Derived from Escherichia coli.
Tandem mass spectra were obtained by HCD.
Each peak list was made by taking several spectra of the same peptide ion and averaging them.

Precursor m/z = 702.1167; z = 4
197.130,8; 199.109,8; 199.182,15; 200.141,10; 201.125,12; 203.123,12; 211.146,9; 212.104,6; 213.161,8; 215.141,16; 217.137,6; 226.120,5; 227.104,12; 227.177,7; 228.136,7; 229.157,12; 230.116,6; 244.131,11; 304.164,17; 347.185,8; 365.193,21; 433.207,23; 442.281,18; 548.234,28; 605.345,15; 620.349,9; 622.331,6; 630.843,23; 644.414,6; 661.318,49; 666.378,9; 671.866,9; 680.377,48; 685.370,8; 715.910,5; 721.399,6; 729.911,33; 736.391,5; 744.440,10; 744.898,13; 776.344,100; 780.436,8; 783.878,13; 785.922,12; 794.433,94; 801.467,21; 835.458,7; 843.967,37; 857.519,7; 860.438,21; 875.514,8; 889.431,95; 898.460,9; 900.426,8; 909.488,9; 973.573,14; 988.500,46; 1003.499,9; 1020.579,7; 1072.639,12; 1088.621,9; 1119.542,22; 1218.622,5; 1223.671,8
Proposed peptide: NIHPSKVVNVGDVVEVMVLDIDEER (0.99)
Mods: none
Molecular formula: C121H201N33O41S
Theoretical neutral mass: 2804.4378 Da
Backbone bonds with an ion: 16 of 24
Protein match: Small ribosomal subunit protein bS1 (rpsA, P0AG67)
Taxon: Escherichia coli
Order taken from the database: N1-I2, P4-V8, N9-V10, G11-D12, E24-R25
What each peak is: a2 = 200.14, int. VL = 213.16, b2 = 228.14, y2 = 304.16, b3-H2O = 347.19, b3 = 365.19, y3 = 433.21, y4 = 548.23, b12-NH3++ = 622.33, b12++ = 630.84, y5 = 661.32, b13-NH3++ = 671.87, b13++ = 680.38, b14-NH3++ = 721.40, b14++ = 729.91, y6 = 776.34, b15-NH3++ = 785.92, b15++ = 794.43, b16-NH3++ = 835.46, b16++ = 843.97, b8 = 875.51, y7 = 889.43, b17++ = 909.49, y8 = 988.50, b10 = 1088.62, y9 = 1119.54, y10 = 1218.62